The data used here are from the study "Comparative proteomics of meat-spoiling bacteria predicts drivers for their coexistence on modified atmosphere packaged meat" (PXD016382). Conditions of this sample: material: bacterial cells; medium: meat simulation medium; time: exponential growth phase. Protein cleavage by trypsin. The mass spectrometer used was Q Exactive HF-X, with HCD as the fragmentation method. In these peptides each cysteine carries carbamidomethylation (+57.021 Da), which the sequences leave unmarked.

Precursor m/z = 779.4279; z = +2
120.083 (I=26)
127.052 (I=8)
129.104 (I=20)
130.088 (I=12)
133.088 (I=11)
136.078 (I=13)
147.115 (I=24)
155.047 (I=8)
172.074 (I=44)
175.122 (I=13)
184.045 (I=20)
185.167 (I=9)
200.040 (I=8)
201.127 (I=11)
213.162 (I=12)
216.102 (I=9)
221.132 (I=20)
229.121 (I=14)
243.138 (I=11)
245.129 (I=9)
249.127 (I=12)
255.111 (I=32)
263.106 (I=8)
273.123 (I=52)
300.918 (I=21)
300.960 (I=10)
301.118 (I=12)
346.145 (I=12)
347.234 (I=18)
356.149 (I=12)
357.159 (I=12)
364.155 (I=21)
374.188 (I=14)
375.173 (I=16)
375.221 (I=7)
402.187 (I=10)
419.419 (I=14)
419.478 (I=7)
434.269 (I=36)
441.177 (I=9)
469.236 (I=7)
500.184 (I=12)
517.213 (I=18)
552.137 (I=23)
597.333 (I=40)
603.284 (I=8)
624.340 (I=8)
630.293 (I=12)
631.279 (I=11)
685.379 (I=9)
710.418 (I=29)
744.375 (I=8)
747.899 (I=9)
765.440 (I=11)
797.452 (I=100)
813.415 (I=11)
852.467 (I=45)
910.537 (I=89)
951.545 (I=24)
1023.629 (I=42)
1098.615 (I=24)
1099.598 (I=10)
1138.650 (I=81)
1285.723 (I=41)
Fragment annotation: {"y_1": 147.115, "y_3": 347.234, "y_4": 434.269, "y_5": 597.333, "y_6": 710.418, "y_7": 797.452, "y_8": 910.537, "y_9": 1023.629, "y_10": 1138.650, "y_11": 1285.723, "b_2": 172.074, "b_3": 273.123, "y_1-18": 129.104, "y_1-17": 130.088, "y_12-17^2": 685.379, "b_2-17": 155.047, "b_3-18": 255.111, "b_4-18": 402.187, "b_5-18": 517.213, "b_6-18": 630.293, "b_6-17": 631.279, "a_3": 245.129, "internal LS": 201.127, "internal NT": 216.102, "internal TF-28": 221.132, "internal DL": 229.121, "internal TF": 249.127, "internal FD": 263.106, "internal TFD-18": 346.145, "internal TFD": 364.155, "imm F": 120.083, "imm Y": 136.078}
Peptide: GNTFDLLSLYSSLK - 90%
Elemental formula: C71H112N16O23
Monoisotopic mass: 1556.8086 Da
Bond coverage: 11 of 13
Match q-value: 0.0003
Measured neutral mass: 1556.841 Da